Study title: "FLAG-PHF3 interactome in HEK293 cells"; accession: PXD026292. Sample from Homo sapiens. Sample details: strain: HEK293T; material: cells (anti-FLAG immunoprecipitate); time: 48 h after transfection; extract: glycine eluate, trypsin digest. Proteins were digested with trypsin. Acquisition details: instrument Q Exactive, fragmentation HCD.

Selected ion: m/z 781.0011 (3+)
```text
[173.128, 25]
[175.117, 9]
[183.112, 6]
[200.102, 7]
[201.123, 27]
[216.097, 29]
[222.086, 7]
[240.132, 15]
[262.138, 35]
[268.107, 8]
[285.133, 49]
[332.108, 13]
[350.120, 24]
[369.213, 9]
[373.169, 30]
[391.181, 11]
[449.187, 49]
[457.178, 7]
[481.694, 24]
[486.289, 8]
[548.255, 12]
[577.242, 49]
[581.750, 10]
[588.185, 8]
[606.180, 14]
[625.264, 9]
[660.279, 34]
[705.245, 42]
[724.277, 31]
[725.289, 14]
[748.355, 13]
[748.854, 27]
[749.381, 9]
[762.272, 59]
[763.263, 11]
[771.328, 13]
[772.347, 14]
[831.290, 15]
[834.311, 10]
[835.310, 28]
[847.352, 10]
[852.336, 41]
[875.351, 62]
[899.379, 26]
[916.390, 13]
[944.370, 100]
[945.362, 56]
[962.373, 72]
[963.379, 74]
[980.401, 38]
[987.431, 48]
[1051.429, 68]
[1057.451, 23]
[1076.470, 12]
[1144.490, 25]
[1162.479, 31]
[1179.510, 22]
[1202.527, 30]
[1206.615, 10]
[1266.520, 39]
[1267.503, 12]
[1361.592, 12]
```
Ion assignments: 173.128 internal LS-CO; 183.112 internal LS-H2O; 200.102 internal QA; 201.123 internal LS; 216.097 internal SQ; 262.138 y2+; 285.133 b2+; 373.169 y3-H2O+; 391.181 y3+; 457.178 b4+; 481.694 b9++; 577.242 y5+; 581.750 b11++; 606.180 b5+; 660.279 y6-CH4SO+; 705.245 b6+; 724.277 y6+; 762.272 b7+; 835.310 y7-NH3+; 847.352 a8+; 852.336 y7+; 875.351 b8+; 916.390 y8-CH4SO+; 944.370 b9-H2O+; 962.373 b9+; 963.379 b9+ iso1; 980.401 y8+; 987.431 y9-CH4SO+; 1051.429 y9+; 1057.451 b10-H2O+; 1144.490 b11-H2O+; 1202.527 y11-CH4SO+; 1266.520 y11+; 1361.592 b13+
Top hit: FHGDC(mmts)VGLSLSQAQQM(ox)GEEDK (99%)
Modified residues: methylthio (MMTS) blocking on C5 and oxidation on M16
Elemental formula: C95H149N27O36S3
Theoretical neutral mass: 2339.9821 Da
Backbone bonds with an ion: 16 of 20
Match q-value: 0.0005
From protein: PHD finger protein 3 (PHF3, Q92576)
Position in protein: 742-762
Organism: Homo sapiens
Peptide ends: one end was not made by the enzyme
Order not fixed by the main ion series: F1-H2, G3-D4, G17-E18, D20-K21